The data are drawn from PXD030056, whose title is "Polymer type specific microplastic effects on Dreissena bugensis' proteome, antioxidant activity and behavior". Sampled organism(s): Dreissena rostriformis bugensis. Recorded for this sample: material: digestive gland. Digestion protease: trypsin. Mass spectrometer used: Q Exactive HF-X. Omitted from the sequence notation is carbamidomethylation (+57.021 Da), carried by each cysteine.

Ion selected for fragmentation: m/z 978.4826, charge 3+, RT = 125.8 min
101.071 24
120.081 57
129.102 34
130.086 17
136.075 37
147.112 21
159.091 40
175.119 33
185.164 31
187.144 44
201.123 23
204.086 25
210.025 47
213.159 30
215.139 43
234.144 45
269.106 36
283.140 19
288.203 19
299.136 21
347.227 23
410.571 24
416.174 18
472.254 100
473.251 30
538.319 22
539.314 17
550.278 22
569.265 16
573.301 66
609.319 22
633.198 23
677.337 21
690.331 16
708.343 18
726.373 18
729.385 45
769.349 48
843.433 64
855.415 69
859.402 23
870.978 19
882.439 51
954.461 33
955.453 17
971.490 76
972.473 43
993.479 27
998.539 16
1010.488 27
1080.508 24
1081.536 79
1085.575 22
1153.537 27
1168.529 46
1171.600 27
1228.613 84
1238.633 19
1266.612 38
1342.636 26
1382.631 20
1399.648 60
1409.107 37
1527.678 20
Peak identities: y1 +R at 175.12, y4 +PAE at 472.25, y5 +T at 573.30, y7 +GV at 729.39, y8 +N at 843.43, y9 +Q at 971.49, y11 +SL at 1171.60, y12 +G at 1228.61, b2 +MH at 269.11, b5 +PAL at 550.28, b7 +SA at 708.34, b8 +F at 855.42, b11 +PSN at 1153.54, b12 +I at 1266.61, y9-17 at 954.46, y16-17(2+) at 882.44, b7-18 at 690.33, a12 at 1238.63, prec-18(3+) at 972.47, LS internal at 201.12, PSN internal at 299.14, immonium Q at 101.07, immonium F at 120.08, immonium Y at 136.08
Rank 1: MHPALSAFPSNIFYEGSLQNGVTPAER (secure)
PTMs: none; Chemical formula: C131H197N35O40S; Monoisotopic mass: 2932.4178 Da; Mass error: +2.8 ppm; Share of listed intensity explained: 47%; Backbone bonds with an ion: 14 of 26; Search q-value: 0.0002; From protein: Upf1 domain-containing protein (DPMN_112561, A0A9D4KFW3); Position in protein: 685-711; Observed mass: 2932.426 Da; Stretches of unproven order: M1-H2, P3-L5, S6-A7, P9-N11, F13-E15, S17-L18, G21-V22, P24-E26